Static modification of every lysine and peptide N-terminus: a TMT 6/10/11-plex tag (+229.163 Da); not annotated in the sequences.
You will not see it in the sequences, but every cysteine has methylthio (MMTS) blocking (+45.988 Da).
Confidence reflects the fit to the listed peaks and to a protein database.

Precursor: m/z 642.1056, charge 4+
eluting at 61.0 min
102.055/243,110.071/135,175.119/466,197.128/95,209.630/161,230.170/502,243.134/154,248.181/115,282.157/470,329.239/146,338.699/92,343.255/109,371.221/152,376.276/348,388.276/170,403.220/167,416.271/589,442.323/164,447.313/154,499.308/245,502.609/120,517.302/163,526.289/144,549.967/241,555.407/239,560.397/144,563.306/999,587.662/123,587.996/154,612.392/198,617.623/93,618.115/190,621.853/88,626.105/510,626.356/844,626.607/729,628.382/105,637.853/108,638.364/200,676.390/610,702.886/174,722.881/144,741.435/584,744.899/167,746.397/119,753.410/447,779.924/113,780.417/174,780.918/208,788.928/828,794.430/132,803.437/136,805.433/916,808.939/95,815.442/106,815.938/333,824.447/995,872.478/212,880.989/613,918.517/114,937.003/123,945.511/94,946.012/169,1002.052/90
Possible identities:
#1 SVM[Oxidation]LQ[Deamidated]IAATELEKEESRR	0.99
PTMs: oxidation on M3 and deamidation on Q5
Theoretical neutral mass: 2564.3885 Da
Precursor mass error: +1.8 ppm
Bonds covered: 12 of 17
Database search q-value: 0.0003
Protein: Troponin I, fast skeletal muscle (Tnni2, P13412)
Protein's organism: Mus musculus
Fragment ions: 102.055 [immonium E] | 175.119 [y(1)] | 209.630 [y(3)(2+)] | 230.170 [intact tag] | 243.134 [internal-LQ[Deamidated]] | 388.276 [a(2)] | 416.271 [b(2)] | 499.308 [b(3)-64] | 502.609 [y(10)(3+)] | 517.302 [y(6)(2+)] | 526.289 [y(11)(3+)] | 549.967 [y(12)(3+)] | 563.306 [b(3)] | 587.662 [y(13)(3+)] | 587.996 [y(13)(3+) 13C] | 612.392 [b(4)-64] | 626.105 [prec-64(4+)] | 626.356 [prec-64(4+) 13C] | 626.607 [prec-64(4+) 13C2] | 637.853 [prec-17(4+)] | 638.364 [y(8)(2+)] | 676.390 [b(4)] | 702.886 [y(9)(2+)] | 741.435 [b(5)-64] | 744.899 [y(10)-17(2+)] | 753.410 [y(10)(2+)] | 779.924 [y(11)-18(2+)] | 780.417 [y(11)-17(2+)] | 780.918 [y(11)-17(2+) 13C] | 788.928 [y(11)(2+)] | 805.433 [b(5)] | 815.442 [y(12)-18(2+)] | 815.938 [y(12)-17(2+)] | 824.447 [y(12)(2+)] | 872.478 [y(13)-17(2+)] | 880.989 [y(13)(2+)] | 918.517 [b(6)] | 937.003 [y(14)-17(2+)] | 945.511 [y(14)(2+)] | 946.012 [y(14)(2+) 13C] | 1002.052 [y(15)(2+)]

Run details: The sample derives from Mus musculus. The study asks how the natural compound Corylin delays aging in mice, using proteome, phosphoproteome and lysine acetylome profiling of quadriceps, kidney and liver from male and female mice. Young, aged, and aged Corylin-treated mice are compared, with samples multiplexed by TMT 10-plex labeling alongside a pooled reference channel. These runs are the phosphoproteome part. The sample: strain: C57BL/6J; material: quadriceps muscle; extract: TiO2 phosphopeptide enrichment (acetyl-lysine flow-through); sex: male; mixed groups: young, aged, aged + Corylin, pooled reference. Peptides were generated by digestion with trypsin. Data were collected on Orbitrap Fusion Lumos.